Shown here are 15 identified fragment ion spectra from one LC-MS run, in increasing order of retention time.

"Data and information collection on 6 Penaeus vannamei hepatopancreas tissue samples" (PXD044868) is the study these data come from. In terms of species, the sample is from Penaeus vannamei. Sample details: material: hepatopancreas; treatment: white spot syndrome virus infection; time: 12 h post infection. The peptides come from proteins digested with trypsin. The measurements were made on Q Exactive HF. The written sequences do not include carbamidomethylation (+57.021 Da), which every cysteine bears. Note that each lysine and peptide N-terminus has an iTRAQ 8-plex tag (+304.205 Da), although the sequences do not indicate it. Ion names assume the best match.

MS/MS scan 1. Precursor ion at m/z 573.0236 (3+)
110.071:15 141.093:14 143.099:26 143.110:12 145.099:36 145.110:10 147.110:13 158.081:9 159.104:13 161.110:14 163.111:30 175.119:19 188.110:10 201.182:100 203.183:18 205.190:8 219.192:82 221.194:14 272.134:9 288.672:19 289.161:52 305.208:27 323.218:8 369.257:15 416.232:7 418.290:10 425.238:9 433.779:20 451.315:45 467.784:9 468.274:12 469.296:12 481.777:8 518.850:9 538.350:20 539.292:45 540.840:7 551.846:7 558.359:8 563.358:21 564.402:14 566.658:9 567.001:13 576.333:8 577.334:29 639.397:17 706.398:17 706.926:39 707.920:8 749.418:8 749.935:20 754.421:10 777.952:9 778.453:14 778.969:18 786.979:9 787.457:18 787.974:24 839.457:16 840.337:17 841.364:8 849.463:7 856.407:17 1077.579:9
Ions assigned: 451.315 (y1 +K), 564.402 (y2 +L), 369.257 (b1 2+ +K), 433.779 (b2 2+ +E), 469.296 (b3 2+ +A), 577.334 (b5 2+ +TD), 481.777 (y6-H2O 2+), 305.208 (intact tag)
Ranking:
  KEATDLK	high
Explained intensity: 15% | Protein: F-actin-capping protein subunit alpha (C7M84_018829, A0A3R7QCH9) | Precursor neutral mass: 1716.049 Da

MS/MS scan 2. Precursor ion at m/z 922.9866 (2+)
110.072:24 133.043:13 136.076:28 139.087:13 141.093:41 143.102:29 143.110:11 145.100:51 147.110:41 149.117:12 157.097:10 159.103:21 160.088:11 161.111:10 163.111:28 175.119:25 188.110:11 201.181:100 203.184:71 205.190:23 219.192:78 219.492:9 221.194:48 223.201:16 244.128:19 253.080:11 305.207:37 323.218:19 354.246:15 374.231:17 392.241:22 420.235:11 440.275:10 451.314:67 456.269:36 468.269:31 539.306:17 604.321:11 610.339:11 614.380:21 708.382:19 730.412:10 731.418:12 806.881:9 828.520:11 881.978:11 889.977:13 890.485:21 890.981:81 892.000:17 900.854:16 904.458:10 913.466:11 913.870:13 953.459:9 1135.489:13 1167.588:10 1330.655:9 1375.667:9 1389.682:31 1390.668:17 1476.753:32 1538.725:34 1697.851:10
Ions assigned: 451.314 (y1 +K), 614.380 (y2 +Y), 828.520 (y4 +TL), 392.241 (b1 +S), 604.321 (b3-CH4SO), 1167.588 (b8-CH4SO), 1330.655 (b9-CH4SO), 890.981 (precursor-CH4SO 2+), 136.076 (imm Y)
Ranking:
  SM[Oxidation]EGYETLYK	high
Explained intensity: 17% | Precursor neutral mass: 1843.959 Da

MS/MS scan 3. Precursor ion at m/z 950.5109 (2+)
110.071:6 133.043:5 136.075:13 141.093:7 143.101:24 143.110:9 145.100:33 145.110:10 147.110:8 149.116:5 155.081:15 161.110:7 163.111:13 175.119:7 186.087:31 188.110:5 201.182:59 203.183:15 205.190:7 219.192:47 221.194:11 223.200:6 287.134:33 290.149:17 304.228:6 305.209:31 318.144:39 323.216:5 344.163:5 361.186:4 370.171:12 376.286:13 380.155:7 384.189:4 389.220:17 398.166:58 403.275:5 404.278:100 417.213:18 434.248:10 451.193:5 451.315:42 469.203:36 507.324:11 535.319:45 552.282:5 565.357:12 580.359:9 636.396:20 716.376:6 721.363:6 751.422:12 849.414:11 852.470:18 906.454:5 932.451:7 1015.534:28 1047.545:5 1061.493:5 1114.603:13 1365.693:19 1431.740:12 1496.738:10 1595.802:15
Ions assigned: 451.315 (y1 +K), 580.359 (y2 +E), 1365.693 (y9), 1496.738 (y10 +M), 404.278 (b1 +V), 535.319 (b2 +M), 1047.545 (b7), 376.286 (a1), 507.324 (a2), 287.134 (int. SAQ), 384.189 (int. PSAQ), 133.043 (imm C(cam)), 305.209 (intact tag)
Ranking:
  VMPSAQECIEK	very high
Explained intensity: 30% | Protein: Septin-type G domain-containing protein (C7M84_002065, A0A3R7MDV7) | Precursor neutral mass: 1899.007 Da

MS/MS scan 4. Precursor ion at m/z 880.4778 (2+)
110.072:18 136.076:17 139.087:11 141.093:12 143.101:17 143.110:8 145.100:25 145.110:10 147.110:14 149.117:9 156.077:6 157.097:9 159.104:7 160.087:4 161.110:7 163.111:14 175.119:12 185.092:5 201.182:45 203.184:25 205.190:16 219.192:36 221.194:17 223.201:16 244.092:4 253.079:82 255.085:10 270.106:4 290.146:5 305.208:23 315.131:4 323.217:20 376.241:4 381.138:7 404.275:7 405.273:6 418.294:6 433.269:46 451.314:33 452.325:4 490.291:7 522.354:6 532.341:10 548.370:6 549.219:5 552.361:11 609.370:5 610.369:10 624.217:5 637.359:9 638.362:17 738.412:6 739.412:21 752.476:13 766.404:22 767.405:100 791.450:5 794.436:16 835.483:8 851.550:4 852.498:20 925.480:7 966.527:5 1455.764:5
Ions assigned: 451.314 (y1 +K), 522.354 (y2 +A), 835.483 (y5 +PSE), 966.527 (y6 +M), 433.269 (b1 +Q), 532.341 (b2 +V), 794.436 (b4 +FD), 925.480 (b5 +M), 405.273 (a1)
Ranking:
  QVFDMPSEAK	high
Explained intensity: 14% | Precursor neutral mass: 1758.941 Da

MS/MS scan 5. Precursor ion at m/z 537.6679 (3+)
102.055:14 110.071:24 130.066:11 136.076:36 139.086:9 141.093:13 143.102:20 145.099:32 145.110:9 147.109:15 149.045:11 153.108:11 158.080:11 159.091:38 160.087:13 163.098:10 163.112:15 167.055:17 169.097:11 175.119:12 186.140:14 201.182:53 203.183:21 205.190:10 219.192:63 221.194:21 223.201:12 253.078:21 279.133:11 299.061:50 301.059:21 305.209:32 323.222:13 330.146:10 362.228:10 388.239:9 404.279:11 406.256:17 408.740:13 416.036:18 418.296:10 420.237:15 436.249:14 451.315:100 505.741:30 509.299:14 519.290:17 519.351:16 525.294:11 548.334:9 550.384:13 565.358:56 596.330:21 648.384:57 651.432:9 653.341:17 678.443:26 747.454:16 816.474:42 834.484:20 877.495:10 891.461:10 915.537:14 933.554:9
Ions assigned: 451.315 (y1 +K), 565.358 (y2 +N), 678.443 (y3 +I), 406.256 (b1 +T), 648.384 (b3 +LE), 747.454 (b4 +V), 834.484 (b5 +S), 933.554 (b6 +V), 548.334 (y2-NH3), 816.474 (b5-H2O), 915.537 (b6-H2O), 102.055 (imm E), 305.209 (intact tag)
Ranking:
  TLEVSVINK	very high
Explained intensity: 31% | Protein: Putative extended synaptotagmin-2-like (C7M84_014104, A0A3R7PDZ9) | Precursor neutral mass: 1609.982 Da

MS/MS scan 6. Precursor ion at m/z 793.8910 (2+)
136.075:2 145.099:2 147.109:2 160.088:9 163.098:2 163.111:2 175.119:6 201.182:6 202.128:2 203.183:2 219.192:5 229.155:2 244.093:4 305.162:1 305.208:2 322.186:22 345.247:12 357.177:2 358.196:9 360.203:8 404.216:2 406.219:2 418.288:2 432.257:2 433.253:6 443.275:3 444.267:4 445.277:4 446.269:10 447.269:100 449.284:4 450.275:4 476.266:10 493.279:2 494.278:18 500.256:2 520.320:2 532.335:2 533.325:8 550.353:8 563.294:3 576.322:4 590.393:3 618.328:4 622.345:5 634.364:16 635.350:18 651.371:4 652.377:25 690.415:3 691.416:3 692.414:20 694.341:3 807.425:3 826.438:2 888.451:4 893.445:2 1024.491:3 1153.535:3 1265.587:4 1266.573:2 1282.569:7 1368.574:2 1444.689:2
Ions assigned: 175.119 (y1 +R), 322.186 (y2 +F), 893.445 (y7), 1024.491 (y8 +M), 1153.535 (y9 +E), 563.294 (b2 +EE), 694.341 (b3 +M), 807.425 (b4 +L), 1265.587 (b8), 305.162 (y2-NH3)
Ranking:
  EEMLQSQDFR	high
Explained intensity: 11% | Protein: Putative alpha-actinin, sarcomeric isoform X2 (C7M84_004825, A0A423TJG5) | Precursor neutral mass: 1585.767 Da

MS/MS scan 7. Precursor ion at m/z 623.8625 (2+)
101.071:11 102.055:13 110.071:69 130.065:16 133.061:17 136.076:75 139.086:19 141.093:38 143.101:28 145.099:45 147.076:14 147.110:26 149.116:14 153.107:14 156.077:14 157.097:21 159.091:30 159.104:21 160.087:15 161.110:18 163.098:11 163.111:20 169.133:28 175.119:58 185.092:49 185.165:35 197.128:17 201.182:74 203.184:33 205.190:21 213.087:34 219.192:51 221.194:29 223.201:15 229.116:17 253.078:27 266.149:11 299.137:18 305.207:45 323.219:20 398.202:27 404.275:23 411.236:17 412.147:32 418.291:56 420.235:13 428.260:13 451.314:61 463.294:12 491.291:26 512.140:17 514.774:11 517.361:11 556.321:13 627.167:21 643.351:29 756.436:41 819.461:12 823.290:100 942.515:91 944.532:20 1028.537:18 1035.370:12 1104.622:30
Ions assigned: 175.119 (y1 +R), 428.260 (y4 +PVG), 556.321 (y6 +GA), 643.351 (y7 +S), 756.436 (y8 +L), 491.291 (b1 +W), 819.461 (b5), 411.236 (y4-NH3), 463.294 (a1), 159.091 (imm W)
Ranking:
  WLSGAPVGR	high
Explained intensity: 14% | Protein: C-type lectin domain-containing protein (C7M84_006993, A0A3R7P3L1) | Precursor neutral mass: 1245.710 Da

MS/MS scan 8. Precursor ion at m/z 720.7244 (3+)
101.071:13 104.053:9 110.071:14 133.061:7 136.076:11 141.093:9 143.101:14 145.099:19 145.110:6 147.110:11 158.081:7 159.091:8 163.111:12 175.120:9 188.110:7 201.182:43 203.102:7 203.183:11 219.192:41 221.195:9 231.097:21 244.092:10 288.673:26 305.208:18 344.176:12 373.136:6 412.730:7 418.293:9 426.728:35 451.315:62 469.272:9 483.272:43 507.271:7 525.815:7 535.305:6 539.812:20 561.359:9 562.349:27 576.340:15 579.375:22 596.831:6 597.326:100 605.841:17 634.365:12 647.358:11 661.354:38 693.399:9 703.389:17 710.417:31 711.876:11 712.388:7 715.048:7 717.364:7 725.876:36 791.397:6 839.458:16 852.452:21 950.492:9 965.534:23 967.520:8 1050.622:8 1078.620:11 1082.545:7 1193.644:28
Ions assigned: 451.315 (y1 +K), 579.375 (y2 +Q), 710.417 (y3 +M), 839.458 (y4 +E), 967.520 (y5 +Q), 1082.545 (y6 +D), 576.340 (b2 +RD), 288.673 (b2 2+), 852.452 (b4 +FE), 426.728 (b4 2+), 965.534 (b5 +L), 483.272 (b5 2+), 1078.620 (b6 +L), 539.812 (b6 2+), 1193.644 (b7 +D), 597.326 (b7 2+), 661.354 (b8 2+ +Q), 725.876 (b9 2+ +E), 791.397 (b10 2+ +M), 562.349 (y2-NH3), 950.492 (y5-NH3), 717.364 (b9-NH3 2+), 1050.622 (a6), 715.048 (precursor-NH3 3+), 244.092 (int. DQ), 373.136 (int. DQE), 101.071 (imm Q), 104.053 (imm M)
Ranking:
  RDFELLDQEMQK	very high
Explained intensity: 59% | Precursor neutral mass: 2159.151 Da

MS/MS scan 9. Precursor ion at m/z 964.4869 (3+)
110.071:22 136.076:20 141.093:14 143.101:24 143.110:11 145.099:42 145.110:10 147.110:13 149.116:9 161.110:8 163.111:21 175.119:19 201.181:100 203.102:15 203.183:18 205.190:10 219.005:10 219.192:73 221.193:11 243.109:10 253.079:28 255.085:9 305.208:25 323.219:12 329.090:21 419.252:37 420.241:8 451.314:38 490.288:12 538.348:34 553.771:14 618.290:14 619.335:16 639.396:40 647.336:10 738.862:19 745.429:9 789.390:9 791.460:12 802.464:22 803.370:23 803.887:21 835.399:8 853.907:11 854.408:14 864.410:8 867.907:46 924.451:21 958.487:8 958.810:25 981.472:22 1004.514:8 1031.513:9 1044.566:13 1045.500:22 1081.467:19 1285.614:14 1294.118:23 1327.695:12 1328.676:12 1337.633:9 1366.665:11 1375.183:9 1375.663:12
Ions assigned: 451.314 (y1 +K), 538.348 (y2 +S), 639.396 (y3 +T), 802.464 (y4 +Y), 1044.566 (y6 +NQ), 419.252 (b1 +N), 490.288 (b2 +A), 619.335 (b3 +E), 835.399 (b5 +SE), 553.771 (b7 2+ +RD), 618.290 (b8 2+ +E), 738.862 (b10 2+ +LQ), 867.907 (b12 2+ +EE), 924.451 (b13 2+ +L), 981.472 (b14 2+ +N), 1045.500 (b15 2+ +Q), 958.487 (precursor-H2O 3+), 958.810 (precursor-NH3 3+), 136.076 (imm Y)
Ranking:
  NAESERDELQEELNQYTSK	very high
Explained intensity: 35% | Protein: Putative myosin heavy chain, non-muscle-like (C7M84_023302, A0A3R7MQU7) | Precursor neutral mass: 2890.439 Da

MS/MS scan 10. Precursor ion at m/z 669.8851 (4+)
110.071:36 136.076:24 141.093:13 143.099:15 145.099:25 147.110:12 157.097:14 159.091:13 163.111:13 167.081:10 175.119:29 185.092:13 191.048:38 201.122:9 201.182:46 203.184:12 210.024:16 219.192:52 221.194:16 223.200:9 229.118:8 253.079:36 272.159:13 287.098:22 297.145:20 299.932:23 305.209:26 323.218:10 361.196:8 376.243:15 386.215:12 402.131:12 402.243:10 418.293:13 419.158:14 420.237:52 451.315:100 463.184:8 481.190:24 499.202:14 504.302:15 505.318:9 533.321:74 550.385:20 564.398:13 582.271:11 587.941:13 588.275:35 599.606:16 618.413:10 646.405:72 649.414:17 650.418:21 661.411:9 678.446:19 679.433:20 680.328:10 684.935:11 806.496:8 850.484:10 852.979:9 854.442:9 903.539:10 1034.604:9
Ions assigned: 451.315 (y1 +K), 550.385 (y2 +V), 679.433 (y3 +E), 684.935 (y7 2+), 850.484 (y10 2+ +TDD), 420.237 (b1 +D), 533.321 (b2 +L), 646.405 (b3 +L), 661.411 (y3-H2O), 618.413 (a3), 305.209 (intact tag)
Ranking:
  DLLPSFTDDKASVEVK	very high
Explained intensity: 31% | Protein: Smoothelin domain-containing protein (C7M84_000069, A0A3R7PSG3) | Precursor neutral mass: 2675.511 Da

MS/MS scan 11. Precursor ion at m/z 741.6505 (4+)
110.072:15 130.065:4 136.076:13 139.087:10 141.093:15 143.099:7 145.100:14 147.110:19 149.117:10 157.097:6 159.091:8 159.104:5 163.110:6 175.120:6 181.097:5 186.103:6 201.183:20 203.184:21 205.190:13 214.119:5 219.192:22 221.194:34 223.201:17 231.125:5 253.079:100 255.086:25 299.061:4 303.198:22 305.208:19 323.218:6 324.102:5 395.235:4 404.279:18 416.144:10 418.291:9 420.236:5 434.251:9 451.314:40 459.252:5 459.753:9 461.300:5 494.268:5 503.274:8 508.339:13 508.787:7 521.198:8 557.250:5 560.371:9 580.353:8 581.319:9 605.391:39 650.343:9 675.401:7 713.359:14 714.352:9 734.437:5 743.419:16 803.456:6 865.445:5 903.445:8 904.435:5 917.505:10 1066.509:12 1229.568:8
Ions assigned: 451.314 (y1 +K), 508.339 (y2 +G), 605.391 (y3 +P), 303.198 (y3 2+), 734.437 (y4 +E), 404.279 (b1 +V), 461.300 (b2 +G), 560.371 (b3 +V), 675.401 (b4 +D), 803.456 (b5 +Q), 917.505 (b6 +N), 159.091 (imm W)
Ranking:
  VGVDQNVDASQVNVWGSGLEPGK	high
Explained intensity: 23% | Protein: Putative filamin-A isoform X3 (C7M84_021887, A0A423U897) | Precursor neutral mass: 2962.573 Da

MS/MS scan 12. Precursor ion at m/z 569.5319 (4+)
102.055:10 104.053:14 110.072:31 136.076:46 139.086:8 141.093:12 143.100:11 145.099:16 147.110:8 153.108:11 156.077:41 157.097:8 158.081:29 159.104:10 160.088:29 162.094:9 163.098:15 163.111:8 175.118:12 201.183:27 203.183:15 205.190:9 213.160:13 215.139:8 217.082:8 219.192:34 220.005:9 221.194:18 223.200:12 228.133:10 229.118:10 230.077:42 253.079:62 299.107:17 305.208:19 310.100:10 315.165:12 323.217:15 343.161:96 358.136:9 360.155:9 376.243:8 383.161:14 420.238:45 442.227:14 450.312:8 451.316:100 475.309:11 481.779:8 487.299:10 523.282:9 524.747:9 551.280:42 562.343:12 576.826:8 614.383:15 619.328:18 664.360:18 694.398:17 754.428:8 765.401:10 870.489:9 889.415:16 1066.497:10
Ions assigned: 451.316 (y1 +K), 614.383 (y2 +Y), 420.238 (b1 +D), 551.280 (b2 +M), 664.360 (b3 +L), 765.401 (b4 +T), 1066.497 (b7 +GDE), 523.282 (a2), 102.055 (imm E), 104.053 (imm M), 136.076 (imm Y)
Ranking:
  DMLTGDEMFTDTYK	very high
Explained intensity: 26% | Precursor neutral mass: 2274.098 Da

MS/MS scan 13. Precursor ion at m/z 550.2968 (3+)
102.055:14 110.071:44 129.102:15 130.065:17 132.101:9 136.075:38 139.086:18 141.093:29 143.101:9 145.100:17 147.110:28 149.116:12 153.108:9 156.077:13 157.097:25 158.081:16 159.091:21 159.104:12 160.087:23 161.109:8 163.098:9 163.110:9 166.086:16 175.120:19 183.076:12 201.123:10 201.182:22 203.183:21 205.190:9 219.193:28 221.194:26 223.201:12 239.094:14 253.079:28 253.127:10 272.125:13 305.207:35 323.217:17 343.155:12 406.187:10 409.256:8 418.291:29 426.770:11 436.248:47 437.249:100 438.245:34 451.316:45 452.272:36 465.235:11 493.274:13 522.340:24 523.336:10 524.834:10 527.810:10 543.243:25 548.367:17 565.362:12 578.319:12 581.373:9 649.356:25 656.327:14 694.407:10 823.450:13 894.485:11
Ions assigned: 175.120 (y1 +R), 406.187 (y3 +AC), 543.243 (y4 +H), 272.125 (y4 2+), 656.327 (y5 +L), 565.362 (b2 +FI), 694.407 (b3 +E), 823.450 (b4 +E), 894.485 (b5 +A), 102.055 (imm E), 110.071 (imm H)
Ranking:
  FIEEAVLHACR	high
Explained intensity: 15% | Precursor neutral mass: 1647.869 Da

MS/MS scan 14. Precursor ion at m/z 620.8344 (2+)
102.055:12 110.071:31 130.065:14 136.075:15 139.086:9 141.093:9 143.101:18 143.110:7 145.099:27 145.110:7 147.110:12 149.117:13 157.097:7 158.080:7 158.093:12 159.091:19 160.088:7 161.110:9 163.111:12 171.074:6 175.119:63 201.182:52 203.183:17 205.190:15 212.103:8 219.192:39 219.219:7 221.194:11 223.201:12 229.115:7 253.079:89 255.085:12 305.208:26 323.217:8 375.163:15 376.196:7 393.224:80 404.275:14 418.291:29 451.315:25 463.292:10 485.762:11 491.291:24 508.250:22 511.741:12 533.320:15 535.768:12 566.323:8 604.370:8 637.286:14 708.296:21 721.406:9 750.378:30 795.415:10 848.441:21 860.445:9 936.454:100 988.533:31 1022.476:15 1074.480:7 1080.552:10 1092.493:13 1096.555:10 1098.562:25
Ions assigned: 175.119 (y1 +R), 393.224 (y3 +FA), 508.250 (y4 +D), 637.286 (y5 +E), 750.378 (y6 +L), 491.291 (b1 +W), 604.370 (b2 +L), 848.441 (b4 +ED), 158.093 (y1-NH3), 376.196 (y3-NH3), 463.292 (a1), 102.055 (imm E), 159.091 (imm W)
Ranking:
  WLEDFAR	very high
Explained intensity: 26% | Protein: Putative dimethylglycine dehydrogenase, mitochondrial-like (C7M84_014430, A0A3R7NV26) | Precursor neutral mass: 1239.654 Da

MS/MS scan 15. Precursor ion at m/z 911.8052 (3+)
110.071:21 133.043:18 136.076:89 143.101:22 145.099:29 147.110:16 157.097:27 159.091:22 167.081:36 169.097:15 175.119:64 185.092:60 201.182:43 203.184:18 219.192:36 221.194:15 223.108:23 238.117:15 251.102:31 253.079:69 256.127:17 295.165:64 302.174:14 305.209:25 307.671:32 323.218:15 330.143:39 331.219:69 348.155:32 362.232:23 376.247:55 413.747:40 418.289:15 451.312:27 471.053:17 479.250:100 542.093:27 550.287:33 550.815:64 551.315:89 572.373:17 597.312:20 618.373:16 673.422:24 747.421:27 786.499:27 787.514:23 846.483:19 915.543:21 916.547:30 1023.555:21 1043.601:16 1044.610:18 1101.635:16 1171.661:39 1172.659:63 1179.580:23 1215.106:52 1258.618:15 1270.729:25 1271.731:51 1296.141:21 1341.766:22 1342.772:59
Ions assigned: 175.119 (y1 +R), 331.219 (y2 +R), 307.671 (y5 2+ +PAD), 413.747 (y7 2+ +IV), 1179.580 (y21 2+), 376.247 (b1 +A), 618.373 (b3 +LE), 747.421 (b4 +E), 846.483 (b5 +V), 597.312 (y5-NH3), 133.043 (imm C(cam))
Ranking:
  ALEEVGCCIVGQTADIVPADRR	high
Explained intensity: 18% | Protein: Spermatogonial stem-cell renewal factor (C7M84_019389, A0A3R7P724) | Precursor neutral mass: 2732.394 Da